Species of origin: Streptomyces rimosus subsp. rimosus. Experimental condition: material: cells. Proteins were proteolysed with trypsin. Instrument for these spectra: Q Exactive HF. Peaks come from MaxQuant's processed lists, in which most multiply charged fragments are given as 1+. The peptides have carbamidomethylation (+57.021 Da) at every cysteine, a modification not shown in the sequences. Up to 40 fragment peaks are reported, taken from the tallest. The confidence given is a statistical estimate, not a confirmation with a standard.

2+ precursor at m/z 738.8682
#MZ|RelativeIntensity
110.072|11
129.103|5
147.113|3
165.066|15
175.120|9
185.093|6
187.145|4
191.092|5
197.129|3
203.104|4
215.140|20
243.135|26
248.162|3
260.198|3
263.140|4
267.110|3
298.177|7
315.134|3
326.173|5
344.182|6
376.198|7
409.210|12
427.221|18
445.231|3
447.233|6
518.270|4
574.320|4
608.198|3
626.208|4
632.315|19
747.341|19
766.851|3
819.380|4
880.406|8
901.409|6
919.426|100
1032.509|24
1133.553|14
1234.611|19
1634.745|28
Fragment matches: y1 (175.120), y3 (376.198), y4 (447.233), y5 (518.270), y6 (632.315), y7 (747.341), y9 (919.426), y10 (1032.509), y11 (1133.553), y12 (1234.611), b2 (243.135), b3 (344.182), b4 (445.231), y9-H2O (901.409), b3-H2O (326.173), b4-H2O (427.221), a2 (215.140), internal TT-H2O (185.093), internal TT (203.104)
First choice: LETTITADNAASNR
Reliability: secure
Chemical formula: C59H101N19O25
Error: +0.2 ppm
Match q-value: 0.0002
Source protein: L-2,4-diaminobutyric acid acetyltransferase (ectA, A0ABY3ZA28)
Species: Streptomyces rimosus
Residues whose order the peaks leave open: L1-E2, T6-A7, S12-N13